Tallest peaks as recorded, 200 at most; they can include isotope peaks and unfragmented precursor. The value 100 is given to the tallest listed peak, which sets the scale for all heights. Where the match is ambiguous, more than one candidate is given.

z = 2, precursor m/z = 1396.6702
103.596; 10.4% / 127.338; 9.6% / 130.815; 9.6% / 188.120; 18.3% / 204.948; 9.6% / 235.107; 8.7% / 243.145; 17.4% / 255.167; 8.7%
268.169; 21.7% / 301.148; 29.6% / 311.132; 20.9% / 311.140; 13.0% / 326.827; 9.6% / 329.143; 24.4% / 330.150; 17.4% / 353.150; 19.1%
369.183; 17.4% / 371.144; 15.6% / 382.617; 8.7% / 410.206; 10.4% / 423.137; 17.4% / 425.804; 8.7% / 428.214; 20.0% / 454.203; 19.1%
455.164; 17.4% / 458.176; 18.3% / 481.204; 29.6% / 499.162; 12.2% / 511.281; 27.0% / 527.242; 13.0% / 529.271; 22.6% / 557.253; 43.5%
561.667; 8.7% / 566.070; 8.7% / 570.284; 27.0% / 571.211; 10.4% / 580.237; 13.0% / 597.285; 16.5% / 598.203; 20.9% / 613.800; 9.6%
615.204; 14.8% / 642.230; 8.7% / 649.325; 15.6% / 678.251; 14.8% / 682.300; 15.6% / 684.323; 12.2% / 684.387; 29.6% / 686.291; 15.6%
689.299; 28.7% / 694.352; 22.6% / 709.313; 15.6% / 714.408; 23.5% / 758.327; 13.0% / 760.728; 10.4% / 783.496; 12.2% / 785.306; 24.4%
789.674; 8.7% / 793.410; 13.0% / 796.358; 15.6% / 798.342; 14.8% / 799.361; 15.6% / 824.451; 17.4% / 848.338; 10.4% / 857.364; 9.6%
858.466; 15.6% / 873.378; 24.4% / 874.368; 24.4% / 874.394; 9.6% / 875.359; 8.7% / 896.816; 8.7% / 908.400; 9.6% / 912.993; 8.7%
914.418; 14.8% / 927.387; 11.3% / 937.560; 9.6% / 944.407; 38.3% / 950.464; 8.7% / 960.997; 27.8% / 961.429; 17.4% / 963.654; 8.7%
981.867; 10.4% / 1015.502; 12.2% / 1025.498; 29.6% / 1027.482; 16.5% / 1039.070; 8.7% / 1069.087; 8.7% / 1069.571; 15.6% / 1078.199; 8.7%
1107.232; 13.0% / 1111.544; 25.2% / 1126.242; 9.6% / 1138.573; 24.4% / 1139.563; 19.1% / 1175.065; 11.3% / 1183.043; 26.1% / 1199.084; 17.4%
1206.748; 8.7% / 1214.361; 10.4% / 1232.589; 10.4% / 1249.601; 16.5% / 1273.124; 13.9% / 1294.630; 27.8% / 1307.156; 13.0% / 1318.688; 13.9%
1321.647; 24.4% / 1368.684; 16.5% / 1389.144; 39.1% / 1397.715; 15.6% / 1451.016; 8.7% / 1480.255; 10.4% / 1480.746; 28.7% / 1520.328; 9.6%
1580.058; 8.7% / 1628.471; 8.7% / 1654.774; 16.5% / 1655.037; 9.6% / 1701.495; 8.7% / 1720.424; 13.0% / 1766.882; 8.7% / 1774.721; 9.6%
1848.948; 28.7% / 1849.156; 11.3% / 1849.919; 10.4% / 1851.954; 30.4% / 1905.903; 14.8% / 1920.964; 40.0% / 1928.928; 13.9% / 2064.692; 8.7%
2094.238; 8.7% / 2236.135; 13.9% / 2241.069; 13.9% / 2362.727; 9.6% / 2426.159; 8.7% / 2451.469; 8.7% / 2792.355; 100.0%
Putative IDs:
- DVNVEMNAAPGVDLTQLLNNMRSQY (strong, 90%)
Chemical formula: C117H190N34O41S2 | Intensity explained: 20% | Bond coverage: 10 of 24 | Cleavage: one end was not made by the enzyme | Stretches of unproven order: D1-N3, M6-A8, P10-D13, L14-Q16, L18-N19, M21-Y25
Fragment ions: 301.148 (a3+), 311.132 (b3-H2O+), 329.143 (b3+), 410.206 (b4-H2O+), 428.214 (b4+), 557.253 (b5+), 684.323 (y5+), 785.306 (b7-NH3+), 798.342 (y6+), 873.378 (b8+), 927.387 (b9-NH3+), 944.407 (b9+), 1025.498 (y8+), 1138.573 (y9+), 1183.043 (y21++), 1232.589 (y22++), 1249.601 (y10-NH3+), 1480.746 (y12+), 1654.774 (b16+), 1848.948 (y16+)

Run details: The proteins were cleaved with Asp-N. The spectra were recorded on timsTOF fleX MALDI-2.